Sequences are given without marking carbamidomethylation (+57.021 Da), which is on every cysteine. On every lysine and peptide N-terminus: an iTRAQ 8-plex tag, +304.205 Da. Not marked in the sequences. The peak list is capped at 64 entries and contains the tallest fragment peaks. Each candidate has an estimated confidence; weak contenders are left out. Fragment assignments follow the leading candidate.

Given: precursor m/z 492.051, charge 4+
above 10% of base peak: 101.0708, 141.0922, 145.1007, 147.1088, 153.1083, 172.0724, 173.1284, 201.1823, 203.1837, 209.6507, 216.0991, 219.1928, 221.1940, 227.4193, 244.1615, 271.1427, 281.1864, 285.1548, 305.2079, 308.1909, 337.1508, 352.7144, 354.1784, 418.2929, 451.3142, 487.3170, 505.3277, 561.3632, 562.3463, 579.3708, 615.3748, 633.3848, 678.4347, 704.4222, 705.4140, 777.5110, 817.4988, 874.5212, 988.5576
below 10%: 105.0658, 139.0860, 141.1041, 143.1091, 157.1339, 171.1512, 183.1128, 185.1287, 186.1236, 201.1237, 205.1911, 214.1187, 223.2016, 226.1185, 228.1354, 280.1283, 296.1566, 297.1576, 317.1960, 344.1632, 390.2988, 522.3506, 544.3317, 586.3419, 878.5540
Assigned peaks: 451.3142 = y1, 579.3708 = y2, 678.4347 = y3, 777.5110 = y4, 878.5540 = y5, 418.2929 = b1, 505.3277 = b2, 633.3848 = b3, 704.4222 = b4, 817.4988 = b5, 874.5212 = b6, 988.5576 = b7, 561.3632 = y2-H2O, 562.3463 = y2-NH3, 487.3170 = b2-H2O, 615.3748 = b3-H2O, 390.2988 = a1, 285.1548 = int LGN, 101.0708 = immonium Q, 305.2079 = cleaved tag
Proposed peptides:
1. LSQALGNVTVVQK (99%)
PTMs: only the fixed ones; Chemical formula: C73[13C]14H153N23[15N]2O25; Theoretical neutral mass: 1964.1880 Da; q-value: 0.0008; Residues the ladder does not order: none

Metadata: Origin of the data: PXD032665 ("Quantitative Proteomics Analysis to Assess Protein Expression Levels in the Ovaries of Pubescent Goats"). Biological source: Capra hircus. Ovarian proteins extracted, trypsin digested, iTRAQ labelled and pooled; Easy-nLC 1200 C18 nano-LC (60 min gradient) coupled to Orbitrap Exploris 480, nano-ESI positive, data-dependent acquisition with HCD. The sample: strain: Anhui white goat; material: ovary; itraq mix: prepubertal and pubertal ovaries. Protease used: trypsin.